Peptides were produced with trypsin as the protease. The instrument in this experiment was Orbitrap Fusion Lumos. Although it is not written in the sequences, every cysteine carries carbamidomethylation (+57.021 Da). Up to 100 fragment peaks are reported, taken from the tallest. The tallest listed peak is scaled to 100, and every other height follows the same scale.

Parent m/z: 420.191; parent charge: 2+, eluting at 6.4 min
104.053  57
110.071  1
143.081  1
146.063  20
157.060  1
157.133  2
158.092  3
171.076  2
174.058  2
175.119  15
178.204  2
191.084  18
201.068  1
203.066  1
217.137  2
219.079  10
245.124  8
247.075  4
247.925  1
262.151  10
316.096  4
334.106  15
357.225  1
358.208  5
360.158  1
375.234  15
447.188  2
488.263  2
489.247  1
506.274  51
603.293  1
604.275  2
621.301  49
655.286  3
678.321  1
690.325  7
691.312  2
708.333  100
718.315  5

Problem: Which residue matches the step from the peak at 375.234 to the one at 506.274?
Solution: The match is methionine (M): gap 131.040, residue mass 131.040.

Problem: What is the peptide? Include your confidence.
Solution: MSDMLSR
Confidence in the match: very high, 99%
Alternative assignments: n/a

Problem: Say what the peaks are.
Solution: 175.119 [y1 +R], 262.151 [y2 +S], 375.234 [y3 +L], 506.274 [y4 +M], 621.301 [y5 +D], 708.333 [y6 +S], 219.079 [b2 +MS], 334.106 [b3 +D], 158.092 [y1-NH3], 245.124 [y2-NH3], 357.225 [y3-H2O], 358.208 [y3-NH3], 488.263 [y4-H2O], 489.247 [y4-NH3], 603.293 [y5-H2O], 604.275 [y5-NH3], 690.325 [y6-H2O], 691.312 [y6-NH3], 201.068 [b2-H2O], 316.096 [b3-H2O], 191.084 [a2], 203.066 [int SD], 247.075 [int DM], 360.158 [int DML], 447.188 [int SDML], 104.053 [imm(M)]

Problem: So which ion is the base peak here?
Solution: Peak at m/z 708.333, assigned y6: the last 6 residues (SDMLSR), charge 1+.